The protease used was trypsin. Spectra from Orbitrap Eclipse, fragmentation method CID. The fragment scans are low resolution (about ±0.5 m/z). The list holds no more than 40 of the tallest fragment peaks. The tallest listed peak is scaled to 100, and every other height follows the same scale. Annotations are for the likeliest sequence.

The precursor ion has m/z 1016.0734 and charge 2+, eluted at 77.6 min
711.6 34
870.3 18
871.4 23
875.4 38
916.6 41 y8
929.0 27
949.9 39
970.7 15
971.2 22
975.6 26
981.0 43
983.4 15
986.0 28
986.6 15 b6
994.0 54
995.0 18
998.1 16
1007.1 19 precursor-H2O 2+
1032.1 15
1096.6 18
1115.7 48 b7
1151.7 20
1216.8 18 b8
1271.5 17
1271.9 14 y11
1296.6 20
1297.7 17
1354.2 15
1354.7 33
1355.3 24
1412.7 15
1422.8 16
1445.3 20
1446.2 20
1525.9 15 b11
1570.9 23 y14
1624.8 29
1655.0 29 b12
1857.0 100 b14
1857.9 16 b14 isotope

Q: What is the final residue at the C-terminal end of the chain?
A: R, arginine.

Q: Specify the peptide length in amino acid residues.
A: A total of 15 residues.

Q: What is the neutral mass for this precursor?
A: Computed: 2030.132 Da. Method: (m/z − 1.00728) × 2.

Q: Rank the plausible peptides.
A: [TMTpro]-RVAELLETPVIESDR (firm, 99%)

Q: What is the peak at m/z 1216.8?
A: That's b8 at m/z 1216.8, in other words the first 8 residues (RVAELLET), charge 1+.

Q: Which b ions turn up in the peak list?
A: b6, b7, b8, b11, b12 and b14.

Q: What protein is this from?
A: Phosphoenolpyruvate carboxylase (ppc, A0A291Q9V6), residues 158 to 172.

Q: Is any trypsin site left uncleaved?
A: Count: 1. Location: after R1.